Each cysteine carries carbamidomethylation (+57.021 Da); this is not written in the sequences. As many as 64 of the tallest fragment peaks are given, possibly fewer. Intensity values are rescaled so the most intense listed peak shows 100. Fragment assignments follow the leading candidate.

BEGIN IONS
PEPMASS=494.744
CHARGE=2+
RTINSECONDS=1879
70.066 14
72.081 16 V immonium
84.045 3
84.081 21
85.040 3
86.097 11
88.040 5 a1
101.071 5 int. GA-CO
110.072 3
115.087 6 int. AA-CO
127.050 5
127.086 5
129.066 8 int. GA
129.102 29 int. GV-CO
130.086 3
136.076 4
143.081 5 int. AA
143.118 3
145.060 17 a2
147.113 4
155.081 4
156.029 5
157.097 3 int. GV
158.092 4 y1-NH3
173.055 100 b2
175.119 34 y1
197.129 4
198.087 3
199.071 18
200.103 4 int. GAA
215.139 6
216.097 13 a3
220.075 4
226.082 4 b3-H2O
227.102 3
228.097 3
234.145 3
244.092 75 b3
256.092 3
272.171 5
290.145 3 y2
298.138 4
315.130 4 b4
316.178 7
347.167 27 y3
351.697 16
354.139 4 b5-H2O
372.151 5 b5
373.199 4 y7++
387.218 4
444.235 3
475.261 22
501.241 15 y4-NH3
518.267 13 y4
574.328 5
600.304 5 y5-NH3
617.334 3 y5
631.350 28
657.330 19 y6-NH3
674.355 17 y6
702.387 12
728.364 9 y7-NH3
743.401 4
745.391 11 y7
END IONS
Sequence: DGAAGVK(carb)GDR (confidence 0.90)
Formula: C38H65N15O16
Intensity explained: 66%
Cleavages seen: 8 of 9
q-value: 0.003
Source protein: Collagen alpha-1(II) chain (COL2A1, P02458)
Location: 1049-1058
Protein's organism: Homo sapiens
Residues whose order the peaks leave open: D1-G2

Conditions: The material is from Homo sapiens. Sample conditions: material: cartilage tissue; clinical group: osteoarthritis; extract: tryptic peptide digest. For digestion, trypsin was used. MS/MS on Q Exactive, fragmentation by HCD.